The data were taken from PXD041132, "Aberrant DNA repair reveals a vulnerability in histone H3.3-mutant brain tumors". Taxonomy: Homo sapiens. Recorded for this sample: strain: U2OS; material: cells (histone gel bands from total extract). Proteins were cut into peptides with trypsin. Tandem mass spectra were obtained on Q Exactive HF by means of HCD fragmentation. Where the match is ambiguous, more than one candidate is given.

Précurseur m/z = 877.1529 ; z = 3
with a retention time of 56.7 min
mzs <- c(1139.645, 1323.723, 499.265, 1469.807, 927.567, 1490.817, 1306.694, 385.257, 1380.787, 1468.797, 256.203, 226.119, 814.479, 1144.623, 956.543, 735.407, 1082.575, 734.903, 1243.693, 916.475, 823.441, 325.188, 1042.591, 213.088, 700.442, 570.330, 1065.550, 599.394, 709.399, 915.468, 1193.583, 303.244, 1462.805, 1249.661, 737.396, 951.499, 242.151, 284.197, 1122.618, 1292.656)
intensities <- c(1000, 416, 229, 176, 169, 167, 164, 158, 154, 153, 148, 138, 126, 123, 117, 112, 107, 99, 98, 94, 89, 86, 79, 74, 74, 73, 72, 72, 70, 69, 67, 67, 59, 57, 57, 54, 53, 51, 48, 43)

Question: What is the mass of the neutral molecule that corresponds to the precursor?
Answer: First m/z − 1.00728, then × 3: 2628.437 Da.

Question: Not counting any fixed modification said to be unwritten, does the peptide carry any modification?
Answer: Yes, it has propionylation on K10 and propionylation on K12.

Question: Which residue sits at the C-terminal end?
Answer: Residue: arginine (R).

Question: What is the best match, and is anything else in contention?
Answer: LRNDPLNQNK(prop)GK(prop)PDLNTTLPIR (confidence 0.90)

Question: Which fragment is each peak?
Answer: 213.088 -> int DP | 242.151 -> int K(prop)G | 325.188 -> int PLN | 385.257 -> y3+ | 499.265 -> b4+ | 570.330 -> y10++ | 599.394 -> y5+ | 700.442 -> y6+ | 709.399 -> b6+ | 737.396 -> b12-NH3++ | 814.479 -> y7+ | 823.441 -> b7+ | 927.567 -> y8+ | 951.499 -> b8+ | 1042.591 -> y9+ | 1065.550 -> b9+ | 1122.618 -> y10-NH3+ | 1139.645 -> y10+ | 1249.661 -> b10+ | 1306.694 -> b11+ | 1380.787 -> y12+ | 1490.817 -> b12+